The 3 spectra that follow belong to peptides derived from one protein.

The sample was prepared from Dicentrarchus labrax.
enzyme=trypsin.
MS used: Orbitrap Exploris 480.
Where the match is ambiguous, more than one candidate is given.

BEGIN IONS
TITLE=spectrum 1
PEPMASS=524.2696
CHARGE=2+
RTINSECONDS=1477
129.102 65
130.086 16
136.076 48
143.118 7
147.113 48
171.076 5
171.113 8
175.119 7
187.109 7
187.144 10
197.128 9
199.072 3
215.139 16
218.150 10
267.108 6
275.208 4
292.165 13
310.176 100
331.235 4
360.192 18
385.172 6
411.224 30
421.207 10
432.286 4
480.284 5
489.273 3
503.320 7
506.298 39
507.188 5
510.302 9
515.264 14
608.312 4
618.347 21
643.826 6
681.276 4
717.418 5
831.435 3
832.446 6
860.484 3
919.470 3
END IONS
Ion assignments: 147.113 (y1 +K), 218.150 (y2 +A), 331.235 (y3 +L), 432.286 (y4 +T), 503.320 (y5 +A), 618.347 (y6 +D), 717.418 (y7 +V), 832.446 (y8 +D), 919.470 (y9 +S), 129.102 (y1-H2O), 130.086 (y1-NH3), 199.072 (b2-NH3), 515.264 (precursor-H2O^2+)
Proposed peptide: QSDVDATLAK
Probability: 0.99

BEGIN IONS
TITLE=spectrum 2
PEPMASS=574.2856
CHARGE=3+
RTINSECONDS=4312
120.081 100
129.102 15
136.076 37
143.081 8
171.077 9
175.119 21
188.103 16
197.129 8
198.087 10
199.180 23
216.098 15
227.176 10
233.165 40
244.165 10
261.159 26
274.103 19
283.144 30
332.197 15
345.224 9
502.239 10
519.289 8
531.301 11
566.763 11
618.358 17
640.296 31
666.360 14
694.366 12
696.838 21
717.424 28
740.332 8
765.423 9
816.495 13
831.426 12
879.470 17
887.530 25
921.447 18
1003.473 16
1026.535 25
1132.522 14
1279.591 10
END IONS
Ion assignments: 175.119 (y1 +R), 345.224 (y3 +GI), 531.301 (y4 +W), 694.366 (y5 +Y), 831.426 (y6 +H), 1003.473 (y8 +GD), 502.239 (y8^2+), 1132.522 (y9 +E), 566.763 (y9^2+), 1279.591 (y10 +F), 640.296 (y10^2+), 696.838 (y11^2+ +L), 216.098 (b2 +NT), 198.087 (b2-H2O), 188.103 (a2), 199.180 (IL-CO internal), 227.176 (IL internal), 120.081 (imm. F), 136.076 (imm. Y)
Proposed peptide: NTILFEGDHYWGIR
Probability: 0.99
Apparently also in the isolation window: FLAVVVSSLGR, 2+, precursor 574.35. Ions: 261.159 (b2), 332.197 (b3), 519.289 (y5), 618.358 (y6), 717.424 (y7), 816.495 (y8), 887.530 (y9)

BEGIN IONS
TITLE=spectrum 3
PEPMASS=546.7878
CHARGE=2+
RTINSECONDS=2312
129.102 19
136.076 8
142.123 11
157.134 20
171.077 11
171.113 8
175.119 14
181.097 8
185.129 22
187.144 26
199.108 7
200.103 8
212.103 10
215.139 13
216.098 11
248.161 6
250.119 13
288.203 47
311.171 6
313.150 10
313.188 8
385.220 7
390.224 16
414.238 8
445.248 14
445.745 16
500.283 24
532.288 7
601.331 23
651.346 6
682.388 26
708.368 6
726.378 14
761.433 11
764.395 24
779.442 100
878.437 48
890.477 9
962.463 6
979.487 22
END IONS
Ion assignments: 175.119 (y1 +R), 288.203 (y2 +L), 500.283 (y4 +PD), 601.331 (y5 +T), 764.395 (y6 +Y), 878.437 (y7 +N), 979.487 (y8 +T), 215.139 (b2 +IT), 385.220 (y3-H2O), 962.463 (y8-NH3), 311.171 (b3-H2O), 187.144 (a2), 136.076 (imm. Y)
Proposed peptide: ITNYTPDLR
Probability: 0.99

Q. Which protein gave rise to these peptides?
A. Matrix metallopeptidase 30 (mmp30, A0A8C4EDA1).

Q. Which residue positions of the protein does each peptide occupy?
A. ITNYTPDLR (120-128), QSDVDATLAK (129-138), NTILFEGDHYWGIR (363-376).

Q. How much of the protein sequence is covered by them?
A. The sequence coverage is 33 of 490 residues, equal to 7%.